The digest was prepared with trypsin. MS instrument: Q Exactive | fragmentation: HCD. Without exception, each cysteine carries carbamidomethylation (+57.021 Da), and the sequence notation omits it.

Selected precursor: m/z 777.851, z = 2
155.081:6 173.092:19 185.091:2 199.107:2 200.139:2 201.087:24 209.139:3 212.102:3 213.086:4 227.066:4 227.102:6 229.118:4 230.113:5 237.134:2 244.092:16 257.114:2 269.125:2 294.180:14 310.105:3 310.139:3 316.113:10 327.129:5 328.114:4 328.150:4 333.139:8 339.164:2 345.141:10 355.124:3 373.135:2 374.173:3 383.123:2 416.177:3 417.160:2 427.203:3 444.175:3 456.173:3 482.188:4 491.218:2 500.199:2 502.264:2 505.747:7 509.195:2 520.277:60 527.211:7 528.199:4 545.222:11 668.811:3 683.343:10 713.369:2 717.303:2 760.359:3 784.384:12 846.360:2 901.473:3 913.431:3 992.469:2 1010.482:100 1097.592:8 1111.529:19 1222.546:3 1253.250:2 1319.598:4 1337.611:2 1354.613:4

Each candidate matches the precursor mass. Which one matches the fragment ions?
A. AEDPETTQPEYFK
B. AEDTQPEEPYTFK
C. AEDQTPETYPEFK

C
Per candidate, the matched b and y ions number 5 for A, 10 for B and 13 for C.

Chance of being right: 99%
What each peak is: y2 at 294.180 | y4 at 520.277 | y5 at 683.343 | y6 at 784.384 | y7 at 913.431 | y8 at 1010.482 | y8^2+ at 505.747 | y9 at 1111.529 | y11 at 1354.613 | b2 at 201.087 | b3 at 316.113 | b4 at 444.175 | b5 at 545.222 | y4-H2O at 502.264 | y8-H2O at 992.469 | y10-NH3 at 1222.546 | y11-H2O^2+ at 668.811 | b5-H2O at 527.211 | b5-NH3 at 528.199 | a2 at 173.092 | a4 at 416.177 | internal-TP at 199.107 | internal-QT-H2O at 212.102 | internal-PE at 227.102 | internal-QT at 230.113 | internal-DQ at 244.092 | internal-TPE-H2O at 310.139 | internal-DQT-H2O at 327.129 | internal-TPE at 328.150 | internal-DQT at 345.141 | internal-EDQ-H2O at 355.124 | internal-EDQ at 373.135 | internal-PEF at 374.173 | internal-PETYPE at 717.303